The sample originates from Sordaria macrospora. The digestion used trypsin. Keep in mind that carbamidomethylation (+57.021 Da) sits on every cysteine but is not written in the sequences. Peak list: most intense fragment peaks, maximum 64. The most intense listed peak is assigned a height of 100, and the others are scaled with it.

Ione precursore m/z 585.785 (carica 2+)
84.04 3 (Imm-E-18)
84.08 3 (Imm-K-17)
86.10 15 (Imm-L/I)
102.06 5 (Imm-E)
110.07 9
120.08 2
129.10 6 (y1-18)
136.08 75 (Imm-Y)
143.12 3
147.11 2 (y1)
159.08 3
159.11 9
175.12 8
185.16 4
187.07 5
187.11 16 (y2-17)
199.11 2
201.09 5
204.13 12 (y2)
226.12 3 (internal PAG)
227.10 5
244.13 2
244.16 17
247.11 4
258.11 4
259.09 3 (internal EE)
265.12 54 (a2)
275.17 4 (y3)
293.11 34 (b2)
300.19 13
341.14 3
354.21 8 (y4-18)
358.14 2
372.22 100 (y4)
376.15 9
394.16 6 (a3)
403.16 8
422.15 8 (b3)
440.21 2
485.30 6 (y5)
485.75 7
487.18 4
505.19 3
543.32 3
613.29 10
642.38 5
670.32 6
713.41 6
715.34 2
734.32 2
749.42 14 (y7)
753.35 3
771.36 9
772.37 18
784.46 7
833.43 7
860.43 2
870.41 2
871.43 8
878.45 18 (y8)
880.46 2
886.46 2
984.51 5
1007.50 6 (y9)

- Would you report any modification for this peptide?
  No modifications to list.

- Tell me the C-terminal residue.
  K, that is, lysine.

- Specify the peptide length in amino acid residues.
  Residues: 10.

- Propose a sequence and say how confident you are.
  {"YEEYTIPAGK": "near certain"}
Probable second peptide in the scan: ADAEAAVAIDPK (2+), giving b2 187.07, y2 244.16, b3 258.11, y5 543.32, y6 642.38, y7 713.41